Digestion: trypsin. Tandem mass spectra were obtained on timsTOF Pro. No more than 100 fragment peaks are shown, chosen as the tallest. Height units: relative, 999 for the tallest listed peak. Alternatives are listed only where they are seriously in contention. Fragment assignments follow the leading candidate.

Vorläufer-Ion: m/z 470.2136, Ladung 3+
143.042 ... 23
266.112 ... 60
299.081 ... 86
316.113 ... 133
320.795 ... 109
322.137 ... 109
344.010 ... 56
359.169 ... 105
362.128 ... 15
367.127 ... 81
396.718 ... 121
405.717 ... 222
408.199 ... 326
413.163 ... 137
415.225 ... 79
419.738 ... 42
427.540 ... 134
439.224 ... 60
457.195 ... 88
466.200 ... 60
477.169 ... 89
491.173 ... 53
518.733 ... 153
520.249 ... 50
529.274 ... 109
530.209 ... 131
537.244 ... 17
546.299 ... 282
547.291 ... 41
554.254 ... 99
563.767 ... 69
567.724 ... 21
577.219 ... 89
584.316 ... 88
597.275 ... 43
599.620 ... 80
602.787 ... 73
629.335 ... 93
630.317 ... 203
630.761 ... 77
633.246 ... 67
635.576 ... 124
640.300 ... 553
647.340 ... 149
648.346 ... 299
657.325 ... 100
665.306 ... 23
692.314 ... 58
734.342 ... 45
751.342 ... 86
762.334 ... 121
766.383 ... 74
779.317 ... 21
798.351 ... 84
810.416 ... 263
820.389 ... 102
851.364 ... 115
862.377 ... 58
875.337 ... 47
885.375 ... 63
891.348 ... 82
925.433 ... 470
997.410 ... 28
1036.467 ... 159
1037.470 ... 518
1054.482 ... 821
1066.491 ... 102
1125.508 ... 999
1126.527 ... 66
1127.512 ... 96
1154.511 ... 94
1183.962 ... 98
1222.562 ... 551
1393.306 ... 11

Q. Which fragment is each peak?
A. 546.299 -> y4, 647.340 -> y5, 810.416 -> y6, 925.433 -> y7, 1054.482 -> y8, 1125.508 -> y9, 1222.562 -> y10, 640.300 -> y11²⁺, 415.225 -> y3-NH3, 529.274 -> y4-NH3, 629.335 -> y5-H2O, 630.317 -> y5-NH3, 1036.467 -> y8-H2O, 1037.470 -> y8-NH3, 518.733 -> y8-H2O²⁺, 554.254 -> y9-H2O²⁺, 602.787 -> y10-H2O²⁺, 266.112 -> b3-H2O, 466.200 -> b5-H2O, 316.113 -> int. AED, 413.163 -> int. PAED

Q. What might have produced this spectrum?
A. EGPAEDYTNREK
Probability correct: 0.99
Could also be: none

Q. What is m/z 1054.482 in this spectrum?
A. The annotation at m/z 1054.482 is y8, which stands for the last 8 residues (EDYTNREK), charge 1+.